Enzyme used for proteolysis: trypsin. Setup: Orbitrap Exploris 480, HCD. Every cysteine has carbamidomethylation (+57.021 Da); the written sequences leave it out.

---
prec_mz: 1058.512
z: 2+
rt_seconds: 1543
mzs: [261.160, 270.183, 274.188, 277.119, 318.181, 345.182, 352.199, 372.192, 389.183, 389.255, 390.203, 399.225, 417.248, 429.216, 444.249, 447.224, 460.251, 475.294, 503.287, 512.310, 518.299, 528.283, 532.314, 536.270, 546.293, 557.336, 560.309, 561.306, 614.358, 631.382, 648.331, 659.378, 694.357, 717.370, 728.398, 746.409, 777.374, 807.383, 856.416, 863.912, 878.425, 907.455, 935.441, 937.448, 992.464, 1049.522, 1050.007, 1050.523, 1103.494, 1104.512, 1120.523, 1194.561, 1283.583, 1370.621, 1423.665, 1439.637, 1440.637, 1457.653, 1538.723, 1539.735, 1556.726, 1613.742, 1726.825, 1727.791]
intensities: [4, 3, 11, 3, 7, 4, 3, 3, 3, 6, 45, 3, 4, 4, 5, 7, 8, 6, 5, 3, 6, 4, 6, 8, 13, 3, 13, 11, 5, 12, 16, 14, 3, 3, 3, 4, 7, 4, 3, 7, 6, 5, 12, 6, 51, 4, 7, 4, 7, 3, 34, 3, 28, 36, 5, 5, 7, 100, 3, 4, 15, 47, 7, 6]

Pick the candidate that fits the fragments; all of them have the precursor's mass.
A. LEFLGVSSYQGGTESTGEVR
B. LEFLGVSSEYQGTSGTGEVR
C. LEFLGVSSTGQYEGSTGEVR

A: LEFLGVSSYQGGTESTGEVR. Number of matched b and y ions: 22 for A, 17 for B and 18 for C.

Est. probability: 99%
Assigned peaks: 261.160 internal FL, 270.183 internal LGV, 274.188 y2+, 277.119 internal EF, 318.181 internal FLG, 372.192 b3-H2O+, 390.203 b3+, 417.248 internal FLGV, 447.224 internal EFLG, 460.251 y4+, 475.294 a4+, 503.287 b4+, 532.314 a5+, 560.309 b5+, 631.382 a6+, 648.331 y6+, 659.378 b6+, 728.398 b7-H2O+, 746.409 b7+, 777.374 y7+, 807.383 y16++, 863.912 y17++, 878.425 y8+, 935.441 y9+, 937.448 y18++, 992.464 y10+, 1050.007 p-NH3++, 1103.494 y11-NH3+, 1120.523 y11+, 1283.583 y12+, 1370.621 y13+, 1439.637 y14-H2O+, 1440.637 y14-NH3+, 1457.653 y14+, 1556.726 y15+, 1613.742 y16+, 1726.825 y17+